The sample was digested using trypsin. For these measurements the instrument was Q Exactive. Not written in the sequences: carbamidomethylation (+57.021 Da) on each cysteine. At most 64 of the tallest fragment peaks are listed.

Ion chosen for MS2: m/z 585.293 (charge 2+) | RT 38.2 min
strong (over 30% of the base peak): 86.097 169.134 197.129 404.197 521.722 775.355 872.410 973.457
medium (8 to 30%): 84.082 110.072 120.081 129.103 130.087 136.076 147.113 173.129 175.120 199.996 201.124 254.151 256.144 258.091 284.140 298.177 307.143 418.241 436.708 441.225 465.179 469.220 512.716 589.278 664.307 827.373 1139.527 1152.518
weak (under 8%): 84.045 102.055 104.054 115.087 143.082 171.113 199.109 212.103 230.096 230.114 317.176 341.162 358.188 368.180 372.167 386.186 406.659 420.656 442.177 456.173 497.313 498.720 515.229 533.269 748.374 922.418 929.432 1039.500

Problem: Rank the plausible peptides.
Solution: PVTPWGQPCK (99%)

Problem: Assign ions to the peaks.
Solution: 169.134: a2; 404.197: y3; 872.410: y7; 197.129: b2; 973.457: y8; 775.355: y6; 84.082: imm. K-NH3; 298.177: b3; 589.278: y5; 469.220: int. PWGQ; 129.103: y1-H2O; 436.708: y7++; 201.124: int. VT; 258.091: int. PC; 147.113: y1; 284.140: int. PW; 130.087: y1-NH3; 307.143: y2; 173.129: int. VT-CO; 256.144: int. PW-CO; 84.045: imm. Q-NH3; 515.229: y4-NH3; 171.113: int. TP-CO; 341.162: int. PWG; 386.186: y3-H2O; 199.109: int. TP; 230.096: int. PC-CO; 748.374: b7-H2O; 372.167: int. WGQ